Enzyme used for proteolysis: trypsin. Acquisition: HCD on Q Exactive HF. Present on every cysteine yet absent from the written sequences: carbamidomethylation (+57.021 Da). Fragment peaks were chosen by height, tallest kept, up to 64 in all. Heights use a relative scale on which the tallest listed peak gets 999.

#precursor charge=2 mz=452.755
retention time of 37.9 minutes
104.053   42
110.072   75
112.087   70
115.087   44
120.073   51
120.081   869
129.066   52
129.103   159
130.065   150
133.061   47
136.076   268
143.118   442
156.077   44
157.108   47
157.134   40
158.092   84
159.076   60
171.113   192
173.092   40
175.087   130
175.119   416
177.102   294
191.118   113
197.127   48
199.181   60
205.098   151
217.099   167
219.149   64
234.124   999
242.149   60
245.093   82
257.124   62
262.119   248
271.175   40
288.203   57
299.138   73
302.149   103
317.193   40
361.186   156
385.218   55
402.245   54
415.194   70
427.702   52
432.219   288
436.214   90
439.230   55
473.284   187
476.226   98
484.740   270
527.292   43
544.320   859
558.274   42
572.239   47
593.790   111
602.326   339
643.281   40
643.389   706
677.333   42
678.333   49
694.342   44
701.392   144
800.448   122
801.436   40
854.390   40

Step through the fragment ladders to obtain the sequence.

Converting the precursor at m/z 452.755 (2+) to neutral mass gives 903.495 Da.

y series, C-terminal end first, starting from the mass of water plus a proton (19.018):
y1 175.119: +156.101 = R
y2 288.203: +113.084 = L/I
y3 402.245: +114.042 = N
y4 473.284: +71.039 = A
y5 544.320: +71.036 = A
y6 643.389: +99.069 = V
Last y -> MH+ (whole peptide): 261.11 = a mass that would fit F + N

b ladder (N-terminus first), start = proton (1.007):
b2 262.119: +261.112 = a mass that would fit F + N
b3 361.186: +99.067 = V
b4 432.219: +71.033 = A

Combined: [gap 261.112]VAANLR. These steps give only the mass of each gap. I and L are not distinguished.

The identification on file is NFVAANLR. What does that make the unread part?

The gap of 261.112 is NF, calculated 261.111.
Whole peptide: calculated 903.493 Da, measured 903.495.

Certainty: 99%
Peaks accounted for:
ion	m/z
y1	175.119
y2	288.203
y3	402.245
y4	473.284
y5	544.320
y6	643.389
b2	262.119
b3	361.186
b4	432.219
y1-H2O	157.108
y1-NH3	158.092
y2-NH3	271.175
y3-NH3	385.218
y5-NH3	527.292
b2-NH3	245.093
b4-NH3	415.194
a2	234.124
internal VA-CO	143.118
internal VA	171.113
internal VAA	242.149
internal AAN	257.124
R-NH3 immonium	112.087
F immonium	120.081